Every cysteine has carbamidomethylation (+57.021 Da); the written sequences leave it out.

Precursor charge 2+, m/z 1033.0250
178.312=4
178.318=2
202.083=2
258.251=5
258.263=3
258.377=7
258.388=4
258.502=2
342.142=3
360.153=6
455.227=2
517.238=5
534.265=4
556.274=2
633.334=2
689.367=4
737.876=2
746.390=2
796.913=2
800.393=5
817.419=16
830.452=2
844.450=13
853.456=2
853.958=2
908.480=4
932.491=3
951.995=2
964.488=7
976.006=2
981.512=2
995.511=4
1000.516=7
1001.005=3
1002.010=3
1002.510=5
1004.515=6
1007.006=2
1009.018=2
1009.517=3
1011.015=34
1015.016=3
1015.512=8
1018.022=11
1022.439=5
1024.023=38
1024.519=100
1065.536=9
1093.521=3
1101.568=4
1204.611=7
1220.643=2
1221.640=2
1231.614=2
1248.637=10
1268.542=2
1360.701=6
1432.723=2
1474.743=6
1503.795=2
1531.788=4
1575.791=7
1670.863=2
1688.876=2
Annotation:
534.265  y5+
633.334  y6+ +V
817.419  y8+ +PS
964.488  y9+ +F
1065.536  y10+ +T
1221.640  y11+ +R
689.367  y13++ +GV
746.390  y14++ +N
796.913  y15++ +T
853.456  y16++ +L
932.491  y18++ +GT
976.006  y19++ +S
202.083  b2+ +NS
360.153  b4+ +GT
1000.516  b10+
1101.568  b11+ +T
1248.637  b12+ +F
1432.723  b14+ +PS
1531.788  b15+ +V
844.450  b16++ +R
908.480  b17++ +Q
951.995  b18++ +S
995.511  b19++ +S
517.238  y5-NH3+
800.393  y8-NH3+
1204.611  y11-NH3+
1360.701  y13-NH3+
1474.743  y14-NH3+
737.876  y14-NH3++
1575.791  y15-NH3+
1688.876  y16-NH3+
342.142  b4-H2O+
455.227  b5-H2O+
556.274  b6-H2O+
1231.614  b12-NH3+
1670.863  b16-NH3+
1220.643  a12+
1503.795  a15+
1024.023  precursor-H2O++
1024.519  precursor-NH3++
853.958  y16++ 13C
Assignment: NSGTLTNGVRTFPSVRQSSG [99%]
Precursor mass error: +0.3 ppm
Backbone bonds with an ion: 16 of 19
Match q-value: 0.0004
Precursor neutral mass: 2064.035 Da
Order taken from the database: G3-T4, G8-V9, P13-S14

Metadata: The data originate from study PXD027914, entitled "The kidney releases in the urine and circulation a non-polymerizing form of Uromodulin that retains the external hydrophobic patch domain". The sample was obtained from Homo sapiens. Recorded for this sample: method: Orbitrap Fusion Lumos, chymotrypsin digest, EThcD. The sample was digested using chymotrypsin. Ion dissociation was performed by HCD.